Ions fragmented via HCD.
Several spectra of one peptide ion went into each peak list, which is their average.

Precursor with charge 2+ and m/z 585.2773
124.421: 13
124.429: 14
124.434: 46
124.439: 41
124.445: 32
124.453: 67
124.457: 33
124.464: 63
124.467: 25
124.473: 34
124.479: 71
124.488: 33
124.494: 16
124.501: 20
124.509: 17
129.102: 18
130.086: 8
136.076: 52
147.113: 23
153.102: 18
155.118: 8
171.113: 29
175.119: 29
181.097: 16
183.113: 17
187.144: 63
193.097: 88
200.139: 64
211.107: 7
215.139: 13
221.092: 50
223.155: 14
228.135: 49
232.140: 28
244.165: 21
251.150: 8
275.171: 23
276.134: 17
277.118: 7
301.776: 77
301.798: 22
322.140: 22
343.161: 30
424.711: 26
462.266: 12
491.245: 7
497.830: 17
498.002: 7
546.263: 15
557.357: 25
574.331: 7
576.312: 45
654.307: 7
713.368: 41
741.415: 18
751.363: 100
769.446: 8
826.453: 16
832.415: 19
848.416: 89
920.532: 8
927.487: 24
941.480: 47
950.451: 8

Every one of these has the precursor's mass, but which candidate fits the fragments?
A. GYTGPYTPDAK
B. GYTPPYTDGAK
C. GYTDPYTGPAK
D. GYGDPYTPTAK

Choose B, GYTPPYTDGAK. Tally of matched b and y ions: 5 for A, 9 for B, 5 for C and 2 for D.

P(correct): 99%
Peak identities: 129.102: y1-H2O; 130.086: y1-NH3; 136.076: immonium Y; 147.113: y1; 193.097: a2; 200.139: y2-H2O; 221.092: b2; 275.171: y3; 322.140: b3; 424.711: y8²⁺; 491.245: y5; 654.307: y6; 751.363: y7; 848.416: y8